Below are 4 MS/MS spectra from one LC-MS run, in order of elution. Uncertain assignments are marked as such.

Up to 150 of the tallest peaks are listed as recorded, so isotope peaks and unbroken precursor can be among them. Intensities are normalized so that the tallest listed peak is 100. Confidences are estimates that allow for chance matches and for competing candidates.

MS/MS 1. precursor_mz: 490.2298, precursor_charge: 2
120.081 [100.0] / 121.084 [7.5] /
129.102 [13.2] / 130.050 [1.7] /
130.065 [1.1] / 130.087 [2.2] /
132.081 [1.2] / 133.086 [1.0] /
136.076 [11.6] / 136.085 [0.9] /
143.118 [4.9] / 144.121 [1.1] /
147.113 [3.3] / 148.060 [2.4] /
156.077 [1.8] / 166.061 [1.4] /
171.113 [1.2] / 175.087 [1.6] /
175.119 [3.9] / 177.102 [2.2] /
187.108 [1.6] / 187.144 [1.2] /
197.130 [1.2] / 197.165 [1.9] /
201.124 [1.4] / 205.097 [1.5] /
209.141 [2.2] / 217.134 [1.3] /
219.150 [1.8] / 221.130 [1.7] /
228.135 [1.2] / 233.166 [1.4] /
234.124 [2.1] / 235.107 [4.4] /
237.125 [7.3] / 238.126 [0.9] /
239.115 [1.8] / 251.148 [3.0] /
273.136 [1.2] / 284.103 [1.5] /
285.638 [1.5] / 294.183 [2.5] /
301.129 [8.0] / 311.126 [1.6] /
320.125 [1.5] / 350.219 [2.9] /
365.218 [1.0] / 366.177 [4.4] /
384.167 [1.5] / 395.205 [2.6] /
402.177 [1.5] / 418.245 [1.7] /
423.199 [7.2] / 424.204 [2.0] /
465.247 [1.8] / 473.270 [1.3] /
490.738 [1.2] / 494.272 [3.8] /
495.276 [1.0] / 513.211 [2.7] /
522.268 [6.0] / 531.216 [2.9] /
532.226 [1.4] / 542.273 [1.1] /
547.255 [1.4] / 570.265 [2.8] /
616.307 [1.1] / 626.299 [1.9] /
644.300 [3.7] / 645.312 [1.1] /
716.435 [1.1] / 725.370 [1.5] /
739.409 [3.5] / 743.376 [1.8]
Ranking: {"FGDIHVYE": 0.60}
Precursor neutral mass: 978.445 Da
Identified fragments: immonium F 120.081, immonium Y 136.076, immonium F isotope 121.084, internal GDIH 423.199, internal DIH 366.177, internal IH 251.148, internal IHV 350.219, b5 570.265, y1 148.060, a2 177.102, internal GDIH isotope 424.204, internal DIHV 465.247, y1-H2O 130.050, y2 311.126, b3 320.125, b2 205.097, b5++ 285.638, y4 547.255, a5 542.273

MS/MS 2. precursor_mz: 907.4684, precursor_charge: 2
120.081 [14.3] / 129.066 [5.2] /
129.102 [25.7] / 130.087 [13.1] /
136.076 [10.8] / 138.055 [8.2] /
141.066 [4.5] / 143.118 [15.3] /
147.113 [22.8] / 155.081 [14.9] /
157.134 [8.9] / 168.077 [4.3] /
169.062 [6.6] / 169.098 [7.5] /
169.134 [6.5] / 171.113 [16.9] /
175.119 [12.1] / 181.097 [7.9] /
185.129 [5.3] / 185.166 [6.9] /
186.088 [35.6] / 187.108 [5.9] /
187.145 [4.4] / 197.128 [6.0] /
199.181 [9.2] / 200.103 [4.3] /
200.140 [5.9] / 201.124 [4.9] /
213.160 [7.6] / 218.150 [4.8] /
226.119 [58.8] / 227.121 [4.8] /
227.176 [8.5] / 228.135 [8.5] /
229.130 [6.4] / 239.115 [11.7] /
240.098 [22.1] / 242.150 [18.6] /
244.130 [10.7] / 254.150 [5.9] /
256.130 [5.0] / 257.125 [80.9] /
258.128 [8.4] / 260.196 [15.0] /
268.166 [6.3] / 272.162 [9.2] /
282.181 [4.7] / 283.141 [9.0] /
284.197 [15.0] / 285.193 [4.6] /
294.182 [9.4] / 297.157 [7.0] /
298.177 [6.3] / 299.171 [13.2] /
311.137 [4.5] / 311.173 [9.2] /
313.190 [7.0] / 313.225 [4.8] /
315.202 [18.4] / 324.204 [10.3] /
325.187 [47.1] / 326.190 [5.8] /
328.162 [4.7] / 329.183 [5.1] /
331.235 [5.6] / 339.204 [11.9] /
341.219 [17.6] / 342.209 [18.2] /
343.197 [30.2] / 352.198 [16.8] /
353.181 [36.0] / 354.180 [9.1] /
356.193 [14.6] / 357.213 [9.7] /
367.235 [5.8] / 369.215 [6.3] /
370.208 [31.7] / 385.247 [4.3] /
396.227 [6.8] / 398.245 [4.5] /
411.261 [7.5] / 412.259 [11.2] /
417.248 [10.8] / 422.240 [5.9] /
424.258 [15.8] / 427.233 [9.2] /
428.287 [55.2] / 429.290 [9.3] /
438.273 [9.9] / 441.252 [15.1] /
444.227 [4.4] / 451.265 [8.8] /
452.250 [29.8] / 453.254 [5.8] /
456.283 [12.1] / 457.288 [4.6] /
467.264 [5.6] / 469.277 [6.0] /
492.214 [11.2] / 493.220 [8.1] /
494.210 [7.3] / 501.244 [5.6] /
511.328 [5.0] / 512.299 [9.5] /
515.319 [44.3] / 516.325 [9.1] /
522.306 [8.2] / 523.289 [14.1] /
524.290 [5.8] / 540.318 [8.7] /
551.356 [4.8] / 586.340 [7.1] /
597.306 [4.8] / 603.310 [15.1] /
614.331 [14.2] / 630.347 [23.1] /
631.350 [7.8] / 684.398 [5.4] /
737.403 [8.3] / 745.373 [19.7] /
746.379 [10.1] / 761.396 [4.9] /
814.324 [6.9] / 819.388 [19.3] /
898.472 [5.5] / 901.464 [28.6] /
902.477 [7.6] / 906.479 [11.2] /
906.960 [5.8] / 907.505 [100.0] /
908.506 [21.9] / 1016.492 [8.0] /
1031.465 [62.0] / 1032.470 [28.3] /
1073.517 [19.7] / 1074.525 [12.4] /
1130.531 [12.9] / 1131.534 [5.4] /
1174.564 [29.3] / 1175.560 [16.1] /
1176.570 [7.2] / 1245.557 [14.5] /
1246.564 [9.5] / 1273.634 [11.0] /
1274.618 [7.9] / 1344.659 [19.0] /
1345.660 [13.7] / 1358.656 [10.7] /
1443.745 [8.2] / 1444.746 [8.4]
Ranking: {"ATAVLLDVPDSEGEAQAK": 0.90}
PTMs: none | Mass error: +6.5 ppm | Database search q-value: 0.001 | Precursor neutral mass: 1812.922 Da
Identified fragments: y10 1031.465, b3-H2O 226.119, a5 428.287, b4-H2O 325.187, b4 343.197, y10 isotope 1032.470, y1-H2O 129.102, y1 147.113, y8 819.388, a4 315.202, y6 603.310, internal AVL 284.197, b2-H2O 155.081, y12 1245.557, y1-NH3 130.087, y11 1130.531, b5 456.283, y4 417.248, b3 244.130, y13 1358.656, b5-H2O 438.273, y12 isotope 1246.564, a5 isotope 429.290, internal TAV 272.162, y2-H2O 200.140, internal TAV-H2O 254.150, b4-H2O isotope 326.190, parent-H2O++ 898.472, y11 isotope 1131.534, b7 684.398, y3-NH3 329.183, y2-NH3 201.124, y2 218.150, b6-H2O 551.356, b3-H2O isotope 227.121, b5 isotope 457.288, internal TAVL 385.247

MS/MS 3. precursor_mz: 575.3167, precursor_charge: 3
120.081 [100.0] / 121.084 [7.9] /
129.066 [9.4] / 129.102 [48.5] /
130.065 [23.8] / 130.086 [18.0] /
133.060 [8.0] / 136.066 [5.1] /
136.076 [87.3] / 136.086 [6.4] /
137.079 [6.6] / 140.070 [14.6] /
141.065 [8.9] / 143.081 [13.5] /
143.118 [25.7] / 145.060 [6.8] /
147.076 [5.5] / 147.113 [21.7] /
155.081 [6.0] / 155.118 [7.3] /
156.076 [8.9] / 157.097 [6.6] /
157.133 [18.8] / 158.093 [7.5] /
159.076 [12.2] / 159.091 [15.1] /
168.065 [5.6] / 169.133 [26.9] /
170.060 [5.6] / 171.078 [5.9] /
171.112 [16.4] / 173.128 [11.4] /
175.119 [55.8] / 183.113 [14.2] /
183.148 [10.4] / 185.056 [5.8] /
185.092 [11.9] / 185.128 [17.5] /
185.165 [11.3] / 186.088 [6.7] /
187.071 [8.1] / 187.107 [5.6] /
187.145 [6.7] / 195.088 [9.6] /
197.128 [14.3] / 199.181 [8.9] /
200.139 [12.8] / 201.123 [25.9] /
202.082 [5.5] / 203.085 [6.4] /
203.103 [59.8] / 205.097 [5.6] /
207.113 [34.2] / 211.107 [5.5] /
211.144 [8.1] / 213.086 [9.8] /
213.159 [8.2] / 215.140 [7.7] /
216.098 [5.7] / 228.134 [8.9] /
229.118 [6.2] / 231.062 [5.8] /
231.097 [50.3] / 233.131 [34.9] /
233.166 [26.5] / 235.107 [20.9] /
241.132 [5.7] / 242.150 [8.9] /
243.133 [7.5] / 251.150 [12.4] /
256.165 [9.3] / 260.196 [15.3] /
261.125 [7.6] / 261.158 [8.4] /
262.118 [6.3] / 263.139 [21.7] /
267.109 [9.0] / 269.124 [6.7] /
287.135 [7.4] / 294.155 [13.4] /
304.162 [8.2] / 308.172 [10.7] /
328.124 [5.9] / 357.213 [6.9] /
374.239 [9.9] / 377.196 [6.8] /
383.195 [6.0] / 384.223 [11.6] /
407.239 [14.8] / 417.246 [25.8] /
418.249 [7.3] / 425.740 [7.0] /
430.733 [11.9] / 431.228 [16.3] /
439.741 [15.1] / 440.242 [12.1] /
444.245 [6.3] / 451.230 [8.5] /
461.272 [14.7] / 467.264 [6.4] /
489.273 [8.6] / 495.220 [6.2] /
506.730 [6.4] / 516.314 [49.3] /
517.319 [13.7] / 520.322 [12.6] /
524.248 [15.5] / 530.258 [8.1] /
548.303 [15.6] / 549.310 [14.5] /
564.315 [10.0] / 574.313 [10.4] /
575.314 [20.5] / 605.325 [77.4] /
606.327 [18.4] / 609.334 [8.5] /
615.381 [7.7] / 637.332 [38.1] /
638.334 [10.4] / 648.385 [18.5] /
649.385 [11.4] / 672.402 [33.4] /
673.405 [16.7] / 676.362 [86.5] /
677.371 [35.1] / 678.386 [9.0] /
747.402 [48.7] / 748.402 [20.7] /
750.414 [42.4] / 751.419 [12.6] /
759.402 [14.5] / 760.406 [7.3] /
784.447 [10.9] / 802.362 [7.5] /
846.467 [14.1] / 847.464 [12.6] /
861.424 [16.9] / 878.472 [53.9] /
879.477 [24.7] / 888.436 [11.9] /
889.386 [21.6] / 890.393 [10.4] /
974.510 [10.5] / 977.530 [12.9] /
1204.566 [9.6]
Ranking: {"TEVGHLIQVAAGSSNLK": 0.99}
PTMs: none | Mass error: +1.1 ppm | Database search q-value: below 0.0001 | Precursor neutral mass: 1722.928 Da
Identified fragments: y7 676.362, y6 605.325, a2 203.103, b8 878.472, b2 231.097, y8 747.402, y1-H2O 129.102, b7 750.414, b6 637.332, y7 isotope 677.371, b8 isotope 879.477, y1 147.113, y8 isotope 748.402, parent+++ 575.314, y6 isotope 606.327, y1-NH3 130.086, b8-NH3++ 431.228, y5 548.303, b5 524.248, y2 260.196, b8++ 439.741, internal VGHL 407.239, y4 461.272, y9 846.467, internal VGH 294.155, y9 isotope 847.464, b7 isotope 751.419, b8++ isotope 440.242, b8-H2O++ 430.733, internal GHL 308.172, b6 isotope 638.334, y3 374.239, b2-H2O 213.086, internal VAA 242.150, b9++ 489.273, a6 609.334, internal AAGS 287.135, y3-NH3 357.213, y4-NH3 444.245, internal AGS 216.098

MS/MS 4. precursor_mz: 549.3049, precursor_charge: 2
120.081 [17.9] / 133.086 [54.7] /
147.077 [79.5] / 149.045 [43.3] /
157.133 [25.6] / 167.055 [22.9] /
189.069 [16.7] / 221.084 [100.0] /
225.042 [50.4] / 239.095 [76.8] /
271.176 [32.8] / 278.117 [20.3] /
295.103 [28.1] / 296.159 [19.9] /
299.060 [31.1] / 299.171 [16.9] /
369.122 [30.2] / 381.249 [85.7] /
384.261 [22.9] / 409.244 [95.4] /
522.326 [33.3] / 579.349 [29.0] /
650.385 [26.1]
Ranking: {"AFDLQIYVK via the M+1 peak": 0.55}
Precursor neutral mass: 1096.595 Da (M+1 peak)
Identified fragments: y3 409.244, y4 522.326, y5 650.385, immonium F 120.081

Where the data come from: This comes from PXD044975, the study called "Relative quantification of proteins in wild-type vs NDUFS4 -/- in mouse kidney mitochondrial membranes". Biological source: Mus musculus. Sample conditions: material: kidney mitochondrial membranes; genotype: wild type; health: healthy; time: age 4-5 weeks. Cleaved with trypsin. Instrument and fragmentation method: Q Exactive HF, HCD.